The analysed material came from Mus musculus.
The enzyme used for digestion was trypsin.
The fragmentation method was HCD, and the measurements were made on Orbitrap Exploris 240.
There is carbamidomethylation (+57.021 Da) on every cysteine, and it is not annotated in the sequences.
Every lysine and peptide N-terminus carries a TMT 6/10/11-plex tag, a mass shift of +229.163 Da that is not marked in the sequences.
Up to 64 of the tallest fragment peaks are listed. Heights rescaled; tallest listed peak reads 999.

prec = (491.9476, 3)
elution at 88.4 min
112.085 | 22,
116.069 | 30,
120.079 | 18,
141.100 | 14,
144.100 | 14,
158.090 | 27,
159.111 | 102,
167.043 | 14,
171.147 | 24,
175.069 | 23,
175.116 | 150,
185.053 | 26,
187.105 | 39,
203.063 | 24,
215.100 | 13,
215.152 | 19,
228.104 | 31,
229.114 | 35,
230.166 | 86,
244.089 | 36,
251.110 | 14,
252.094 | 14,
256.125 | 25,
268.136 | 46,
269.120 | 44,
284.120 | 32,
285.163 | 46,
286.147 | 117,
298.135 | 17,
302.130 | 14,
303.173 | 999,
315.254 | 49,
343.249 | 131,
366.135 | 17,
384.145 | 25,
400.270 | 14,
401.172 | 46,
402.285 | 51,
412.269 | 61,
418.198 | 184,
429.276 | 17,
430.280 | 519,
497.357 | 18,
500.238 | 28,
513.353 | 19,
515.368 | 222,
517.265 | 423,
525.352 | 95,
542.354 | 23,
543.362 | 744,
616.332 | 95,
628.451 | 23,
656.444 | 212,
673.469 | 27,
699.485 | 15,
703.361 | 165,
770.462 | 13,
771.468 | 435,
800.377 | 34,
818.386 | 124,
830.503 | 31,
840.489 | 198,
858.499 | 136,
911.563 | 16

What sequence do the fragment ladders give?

From precursor m/z 491.9476 and charge 3+, the neutral mass comes to 1472.821 Da.

Reading from the C-terminal end, the y series starts at water plus a proton (19.018):
y1 175.116: +156.098 = R
y2 303.173: +128.057 = Q
y3 418.198: +115.025 = D
y4 517.265: +99.067 = V
y5 616.332: +99.067 = V
y6 703.361: +87.029 = S
y7 818.386: +115.025 = D
Step from the final y ion to the whole peptide (MH+): 655.44 = a gap, left open

b series from the N-terminal end, starting value H+ (1.007):
b1 343.249: +342.242 = L/I with the terminal +229.16
b2 430.280: +87.031 = S
b3 543.362: +113.082 = L/I
b4 656.444: +113.082 = L/I
b5 771.468: +115.024 = D
b6 858.499: +87.031 = S

The peptide assignment is LSLLDSVVDQR, for which the calculated mass is 1472.840 Da. Caveat: nothing in these steps tells L from I.

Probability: 99%
Fragment assignments: imm. R-17 112.085, y1-17 158.090, int. SV-28 159.111, int. DS-28 175.069, y1 175.116, int. DS-18 185.053, int. SV 187.105, int. DS 203.063, int. VD 215.100, int. LD 229.114, tag ion 230.166, int. DQ 244.089, int. DSV-18 284.120, y2-18 285.163, y2-17 286.147, int. DSV 302.130, y2 303.173, a1 315.254, b1 343.249, y3-17 401.172, a2 402.285, b2-18 412.269, y3 418.198, b2 430.280, y4-17 500.238, a3 515.368, y4 517.265, b3-18 525.352, b3 543.362, y5 616.332, a4 628.451, b4 656.444, y6 703.361, b5 771.468, y7-18 800.377, y7 818.386, a6 830.503, b6-18 840.489, b6 858.499